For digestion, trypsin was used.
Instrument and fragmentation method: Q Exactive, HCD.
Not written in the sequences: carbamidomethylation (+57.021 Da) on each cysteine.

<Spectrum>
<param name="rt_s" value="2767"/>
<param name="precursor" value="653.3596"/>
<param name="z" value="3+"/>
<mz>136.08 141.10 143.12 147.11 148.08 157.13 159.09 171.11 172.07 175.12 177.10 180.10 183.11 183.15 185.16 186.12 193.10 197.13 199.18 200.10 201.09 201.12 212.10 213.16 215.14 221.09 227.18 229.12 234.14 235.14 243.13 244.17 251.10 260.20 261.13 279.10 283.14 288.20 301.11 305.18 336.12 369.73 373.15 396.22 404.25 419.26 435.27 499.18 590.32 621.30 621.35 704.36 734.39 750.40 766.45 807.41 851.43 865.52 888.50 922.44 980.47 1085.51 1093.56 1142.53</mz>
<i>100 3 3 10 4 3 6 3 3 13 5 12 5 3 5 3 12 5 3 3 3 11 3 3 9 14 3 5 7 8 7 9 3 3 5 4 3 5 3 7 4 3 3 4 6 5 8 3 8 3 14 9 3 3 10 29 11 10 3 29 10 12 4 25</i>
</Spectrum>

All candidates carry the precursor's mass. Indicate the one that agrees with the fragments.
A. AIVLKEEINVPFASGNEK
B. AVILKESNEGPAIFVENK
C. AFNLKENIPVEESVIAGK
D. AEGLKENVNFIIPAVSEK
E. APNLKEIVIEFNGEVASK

E
Counting the matched b and y ions gives 1 for A, 2 for B, 2 for C, 2 for D and 13 for E.

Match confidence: confident
Assignments:
mz,ion
141.10,a2
147.11,y1
234.14,y2
283.14,b3
305.18,y3
396.22,b4
404.25,y4
590.32,y6
704.36,y7
766.45,b7
851.43,y8
865.52,b8
980.47,y9
1093.56,y10